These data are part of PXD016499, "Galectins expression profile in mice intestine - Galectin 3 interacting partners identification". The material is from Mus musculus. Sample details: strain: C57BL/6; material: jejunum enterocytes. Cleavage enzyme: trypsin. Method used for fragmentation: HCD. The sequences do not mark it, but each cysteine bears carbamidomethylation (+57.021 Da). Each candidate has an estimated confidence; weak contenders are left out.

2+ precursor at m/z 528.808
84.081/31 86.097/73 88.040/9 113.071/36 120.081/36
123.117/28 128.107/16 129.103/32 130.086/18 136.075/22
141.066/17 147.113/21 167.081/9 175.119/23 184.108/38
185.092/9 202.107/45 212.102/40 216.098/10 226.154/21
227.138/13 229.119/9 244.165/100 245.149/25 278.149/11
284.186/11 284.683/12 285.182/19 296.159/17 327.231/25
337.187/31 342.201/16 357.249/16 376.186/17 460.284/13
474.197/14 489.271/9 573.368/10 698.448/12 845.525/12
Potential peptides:
- [+26.0157]-NAFDLLLPK 0.90
Share of listed intensity explained: 62% | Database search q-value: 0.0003 | Source protein: Adenylosuccinate lyase (Adsl, P54822) | Position in protein: 126-134 | Species: Mus musculus | Order taken from the database: none
Peak identities:
147.11	y1
244.17	y2
357.25	y3
698.45	y6
141.07	b1
212.10	b2
474.20	b4
129.10	y1-H2O
130.09	y1-NH3
226.15	y2-H2O
227.14	y2-NH3
113.07	a1
184.11	a2
229.12	internal DL
342.20	internal DLL
376.19	internal FDL
489.27	internal FDLL
84.08	imm. K-NH3
86.10	imm. L/I
88.04	imm. D
120.08	imm. F